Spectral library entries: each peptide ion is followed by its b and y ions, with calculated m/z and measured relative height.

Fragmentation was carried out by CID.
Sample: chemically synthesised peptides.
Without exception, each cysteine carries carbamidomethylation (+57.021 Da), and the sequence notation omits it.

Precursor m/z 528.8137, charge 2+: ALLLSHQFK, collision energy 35
1) 185.128 (25) b2
2) 280.153 (1) y4(2+)
3) 294.181 (10) y2
4) 298.213 (36) b3
5) 318.197 (1) b6(2+)
6) 323.669 (5) y5(2+)
7) 380.211 (8) y6(2+)
8) 382.227 (1) b7(2+)
9) 411.297 (6) b4
10) 422.240 (14) y3
11) 436.753 (100) y7(2+)
12) 455.761 (2) b8(2+)
13) 493.295 (18) y8(2+)
14) 498.329 (6) b5
15) 559.299 (21) y4
16) 635.388 (8) b6
17) 646.331 (94) y5
18) 759.415 (74) y6
19) 763.446 (15) b7
20) 872.499 (45) y7
21) 910.515 (19) b8
22) 985.583 (1) y8

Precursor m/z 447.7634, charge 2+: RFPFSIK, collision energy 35
1) 147.113 (25) y1
2) 260.197 (7) y2
3) 296.179 (1) y5(2+)
4) 304.177 (7) b2
5) 318.169 (6) b5(2+)
6) 347.229 (10) y3
7) 374.711 (6) b6(2+)
8) 401.230 (7) b3
9) 494.297 (2) y4
10) 548.298 (19) b4
11) 591.350 (9) y5
12) 635.330 (53) b5
13) 738.419 (11) y6
14) 748.414 (100) b6

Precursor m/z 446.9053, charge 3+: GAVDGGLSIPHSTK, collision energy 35
1) 129.066 (2) b2
2) 147.113 (1) y1
3) 168.100 (1) y3(2+)
4) 228.134 (13) b3
5) 236.629 (1) y4(2+)
6) 248.160 (1) y2
7) 285.156 (3) y5(2+)
8) 335.193 (1) y3
9) 341.698 (5) y6(2+)
10) 343.161 (11) b4
11) 385.214 (5) y7(2+)
12) 400.183 (2) b5
13) 457.204 (1) b6
14) 472.251 (1) y4
15) 498.777 (31) y10(2+)
16) 569.304 (12) y5
17) 570.288 (5) b7
18) 596.801 (8) b13(2+)
19) 605.825 (100) y12(2+)
20) 641.344 (1) y13(2+)
21) 657.320 (2) b8
22) 682.388 (1) y6
23) 769.420 (3) y7
24) 770.404 (1) b9
25) 882.504 (1) y8
26) 939.526 (1) y9
27) 996.547 (1) y10

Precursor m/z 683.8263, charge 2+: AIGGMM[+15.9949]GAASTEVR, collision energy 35
1) 242.150 (1) b3
2) 274.187 (11) y2
3) 299.171 (1) b4
4) 367.196 (1) y7(2+)
5) 403.230 (9) y3
6) 430.212 (5) b5
7) 469.224 (7) y9(2+)
8) 504.278 (16) y4
9) 534.744 (9) y10(2+)
10) 563.255 (5) y11(2+)
11) 577.247 (11) b6
12) 591.310 (100) y5
13) 591.766 (100) y12(2+)
14) 634.269 (5) b7
15) 648.308 (10) y13(2+)
16) 662.347 (45) y6
17) 705.306 (10) b8
18) 733.384 (11) y7
19) 776.343 (13) b9
20) 790.405 (61) y8
21) 863.375 (5) b10
22) 937.441 (36) y9
23) 964.423 (2) b11
24) 1068.481 (5) y10
25) 1093.465 (5) b12
26) 1125.503 (5) y11
27) 1182.524 (20) y12
28) 1192.534 (5) b13

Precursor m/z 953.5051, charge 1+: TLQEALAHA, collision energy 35
1) 298.151 (2) y3
2) 343.198 (1) b3
3) 411.235 (4) y4
4) 472.240 (1) b4
5) 482.272 (9) y5
6) 543.277 (7) b5
7) 611.315 (12) y6
8) 656.361 (16) b6
9) 727.398 (34) b7
10) 739.373 (3) y7
11) 852.457 (1) y8
12) 864.457 (100) b8

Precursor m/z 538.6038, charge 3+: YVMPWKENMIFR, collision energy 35
1) 175.119 (1) y1
2) 218.139 (1) y3(2+)
3) 263.139 (33) b2
4) 283.660 (1) y4(2+)
5) 322.187 (3) y2
6) 340.681 (1) y5(2+)
7) 394.180 (11) b3
8) 403.207 (1) b6(2+)
9) 405.202 (1) y6(2+)
10) 435.271 (7) y3
11) 469.250 (1) y7(2+)
12) 491.232 (1) b4
13) 524.750 (1) b8(2+)
14) 562.289 (3) y8(2+)
15) 566.312 (1) y4
16) 590.270 (3) b9(2+)
17) 646.812 (1) b10(2+)
18) 676.336 (93) y10(2+)
19) 677.312 (100) b5
20) 680.355 (1) y5
21) 720.346 (1) b11(2+)
22) 725.870 (5) y11(2+)
23) 805.407 (1) b6
24) 809.397 (1) y6
25) 934.449 (1) b7
26) 937.492 (1) y7
27) 1048.492 (1) b8
28) 1123.572 (1) y8
29) 1179.533 (1) b9
30) 1220.625 (1) y9

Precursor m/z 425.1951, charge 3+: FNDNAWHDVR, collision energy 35
1) 175.119 (1) y1
2) 262.119 (13) b2
3) 263.640 (7) y4(2+)
4) 274.187 (30) y2
5) 356.680 (10) y5(2+)
6) 377.146 (3) b3
7) 389.214 (5) y3
8) 392.198 (10) y6(2+)
9) 443.186 (1) b7(2+)
10) 449.220 (17) y7(2+)
11) 491.188 (2) b4
12) 500.699 (18) b8(2+)
13) 506.733 (100) y8(2+)
14) 526.273 (6) y4
15) 550.233 (1) b9(2+)
16) 562.226 (2) b5
17) 563.755 (74) y9(2+)
18) 712.353 (2) y5
19) 748.305 (1) b6
20) 783.390 (1) y6
21) 885.364 (1) b7
22) 897.433 (1) y7